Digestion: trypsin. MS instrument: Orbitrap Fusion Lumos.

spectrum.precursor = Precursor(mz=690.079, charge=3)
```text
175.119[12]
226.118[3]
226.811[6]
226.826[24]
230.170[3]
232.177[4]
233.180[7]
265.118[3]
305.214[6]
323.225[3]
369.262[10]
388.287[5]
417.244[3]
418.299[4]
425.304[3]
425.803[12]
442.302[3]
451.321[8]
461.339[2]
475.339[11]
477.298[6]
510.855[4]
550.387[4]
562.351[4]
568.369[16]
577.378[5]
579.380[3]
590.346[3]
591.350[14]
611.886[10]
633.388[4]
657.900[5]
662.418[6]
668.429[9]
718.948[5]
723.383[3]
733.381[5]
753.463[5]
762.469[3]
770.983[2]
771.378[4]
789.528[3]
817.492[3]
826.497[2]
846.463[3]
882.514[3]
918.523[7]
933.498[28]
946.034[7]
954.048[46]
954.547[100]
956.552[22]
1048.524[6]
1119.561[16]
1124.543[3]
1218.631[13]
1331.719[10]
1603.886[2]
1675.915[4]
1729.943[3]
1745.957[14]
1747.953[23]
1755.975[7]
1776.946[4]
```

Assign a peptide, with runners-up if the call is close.
(tmtpro)-K(tmtpro)LVADSITSQLER - near certain

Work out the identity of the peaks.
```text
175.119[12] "y1"
226.118[3] "?"
226.811[6] "?"
226.826[24] "?"
230.170[3] "?"
232.177[4] "?"
233.180[7] "?"
265.118[3] "?"
305.214[6] "intact tag"
323.225[3] "?"
369.262[10] "b1^2"
388.287[5] "?"
417.244[3] "y3"
418.299[4] "?"
425.304[3] "?"
425.803[12] "b2^2"
442.302[3] "?"
451.321[8] "?"
461.339[2] "?"
475.339[11] "b3^2"
477.298[6] "?"
510.855[4] "b4^2"
550.387[4] "?"
562.351[4] "?"
568.369[16] "b5^2"
577.378[5] "?"
579.380[3] "?"
590.346[3] "?"
591.350[14] "?"
611.886[10] "b6^2"
633.388[4] "?"
657.900[5] "?"
662.418[6] "?"
668.429[9] "b7^2"
718.948[5] "b8^2"
723.383[3] "?"
733.381[5] "y6"
753.463[5] "b9-18^2"
762.469[3] "b9^2"
770.983[2] "?"
771.378[4] "?"
789.528[3] "?"
817.492[3] "b10-18^2"
826.497[2] "b10^2"
846.463[3] "y7"
882.514[3] "?"
918.523[7] "?"
933.498[28] "y8"
946.034[7] "?"
954.048[46] "?"
954.547[100] "?"
956.552[22] "?"
1048.524[6] "y9"
1119.561[16] "y10"
1124.543[3] "?"
1218.631[13] "y11"
1331.719[10] "y12"
1603.886[2] "?"
1675.915[4] "?"
1729.943[3] "?"
1745.957[14] "?"
1747.953[23] "?"
1755.975[7] "?"
1776.946[4] "?"
```

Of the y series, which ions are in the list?
y1, y3, y6, y7, y8, y9, y10, y11 and y12.

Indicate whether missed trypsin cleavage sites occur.
The peptide has 1, after K1.